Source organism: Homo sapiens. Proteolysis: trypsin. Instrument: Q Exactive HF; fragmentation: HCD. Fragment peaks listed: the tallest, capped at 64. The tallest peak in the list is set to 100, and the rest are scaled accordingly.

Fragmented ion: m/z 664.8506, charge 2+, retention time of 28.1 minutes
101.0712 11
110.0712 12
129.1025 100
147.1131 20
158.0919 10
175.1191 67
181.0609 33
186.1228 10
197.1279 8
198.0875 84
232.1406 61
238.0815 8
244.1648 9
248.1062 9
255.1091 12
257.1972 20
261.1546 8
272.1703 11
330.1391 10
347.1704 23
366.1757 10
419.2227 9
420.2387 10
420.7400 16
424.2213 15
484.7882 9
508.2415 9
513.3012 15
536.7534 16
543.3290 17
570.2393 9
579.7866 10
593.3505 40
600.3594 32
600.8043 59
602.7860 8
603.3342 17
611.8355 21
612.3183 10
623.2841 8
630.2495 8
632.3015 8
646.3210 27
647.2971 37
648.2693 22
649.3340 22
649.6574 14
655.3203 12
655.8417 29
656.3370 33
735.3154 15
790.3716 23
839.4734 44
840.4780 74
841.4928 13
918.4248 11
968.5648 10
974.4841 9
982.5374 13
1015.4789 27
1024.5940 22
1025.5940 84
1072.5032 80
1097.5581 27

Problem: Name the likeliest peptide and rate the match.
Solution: KKGPGAGSALDDGR (confidence 0.99)

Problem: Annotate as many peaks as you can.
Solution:
- 175.12: y1 +R
- 232.14: y2 +G
- 347.17: y3 +D
- 646.32: y6 +ALD
- 790.37: y8 +GS
- 918.42: y10 +GA
- 1015.48: y11 +P
- 508.24: y11++
- 1072.50: y12 +G
- 536.75: y12++
- 600.80: y13++ +K
- 257.20: b2 +KK
- 982.54: b11
- 1097.56: b12 +D
- 158.09: y1-NH3
- 330.14: y3-NH3
- 655.84: prec-H2O++
- 656.34: prec-NH3++

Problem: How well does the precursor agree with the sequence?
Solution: The computed m/z is 664.8495; the error is therefore +1.7 ppm.

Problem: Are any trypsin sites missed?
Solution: No cut occurred after K1 and K2, so the count is 2.

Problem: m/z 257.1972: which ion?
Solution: mz=257.1972; ion=b2; description=the first 2 residues (KK), charge 1+